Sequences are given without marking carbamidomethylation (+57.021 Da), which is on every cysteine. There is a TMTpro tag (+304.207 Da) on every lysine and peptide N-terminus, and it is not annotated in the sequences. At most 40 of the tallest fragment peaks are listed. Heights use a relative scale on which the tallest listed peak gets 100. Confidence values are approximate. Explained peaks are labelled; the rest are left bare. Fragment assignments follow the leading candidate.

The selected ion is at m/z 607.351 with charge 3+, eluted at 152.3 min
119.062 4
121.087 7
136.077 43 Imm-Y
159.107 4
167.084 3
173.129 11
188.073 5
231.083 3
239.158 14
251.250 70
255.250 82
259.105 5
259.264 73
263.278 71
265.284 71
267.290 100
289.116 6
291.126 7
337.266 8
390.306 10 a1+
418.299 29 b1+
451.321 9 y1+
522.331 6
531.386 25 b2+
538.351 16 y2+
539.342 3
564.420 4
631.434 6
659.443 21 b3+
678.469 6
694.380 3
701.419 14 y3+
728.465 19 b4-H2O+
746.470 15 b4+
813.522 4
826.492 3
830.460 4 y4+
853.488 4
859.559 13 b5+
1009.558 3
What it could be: {"ILQSLMEYSK": 0.99}
Formula: C70[13C]14H140N14[15N]4O23S
Calculated mass: 1819.0411 Da
Matched intensity: 27%
Bonds covered: 9 of 9
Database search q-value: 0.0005
Observed mass: 1819.031 Da

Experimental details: Sample source (organism): Cricetulus griseus. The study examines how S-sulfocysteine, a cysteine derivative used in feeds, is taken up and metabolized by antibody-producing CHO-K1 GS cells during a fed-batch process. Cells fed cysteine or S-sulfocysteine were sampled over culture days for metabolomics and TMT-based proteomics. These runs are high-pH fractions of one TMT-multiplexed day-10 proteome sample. The sample: run type: fraction series; strain: CHO-K1 GS; material: cells; extract: tryptic peptides, high pH reversed-phase fraction; fraction: fraction 4. The sample was digested using trypsin. The measurements were made on timsTOF Pro.